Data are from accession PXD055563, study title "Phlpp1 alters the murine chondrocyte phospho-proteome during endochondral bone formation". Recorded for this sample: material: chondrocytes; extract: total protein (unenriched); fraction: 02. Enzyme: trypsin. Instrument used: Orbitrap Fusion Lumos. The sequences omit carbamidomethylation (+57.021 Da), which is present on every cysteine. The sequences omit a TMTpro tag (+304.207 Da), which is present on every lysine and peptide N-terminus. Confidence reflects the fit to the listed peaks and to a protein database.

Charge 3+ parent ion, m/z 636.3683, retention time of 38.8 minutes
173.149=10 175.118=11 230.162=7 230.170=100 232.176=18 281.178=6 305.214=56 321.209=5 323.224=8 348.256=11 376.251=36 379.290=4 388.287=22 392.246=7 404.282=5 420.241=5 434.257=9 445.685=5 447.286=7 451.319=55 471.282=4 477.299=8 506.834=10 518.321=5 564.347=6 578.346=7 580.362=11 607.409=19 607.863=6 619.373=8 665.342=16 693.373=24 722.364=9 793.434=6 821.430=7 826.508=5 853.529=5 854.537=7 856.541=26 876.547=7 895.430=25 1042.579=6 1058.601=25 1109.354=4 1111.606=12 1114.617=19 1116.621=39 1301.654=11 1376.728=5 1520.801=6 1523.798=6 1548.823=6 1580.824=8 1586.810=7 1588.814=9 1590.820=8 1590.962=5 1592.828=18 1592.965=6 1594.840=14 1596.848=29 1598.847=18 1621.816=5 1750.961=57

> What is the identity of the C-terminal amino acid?
Residue: lysine (K).

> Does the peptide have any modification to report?
No reportable modification.

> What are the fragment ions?
y1 +K	451.319
y2 +E	580.362
y3++ +K	506.834
y4++ +D	564.347
y5++ +S	607.863
b1 +A	376.251
b2 +T	477.299
b3 +T	578.346
b4 +D	693.373
b6 +SD	895.430
a1	348.256
intact tag	305.214

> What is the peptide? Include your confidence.
1) ATTDSDKEK, 99%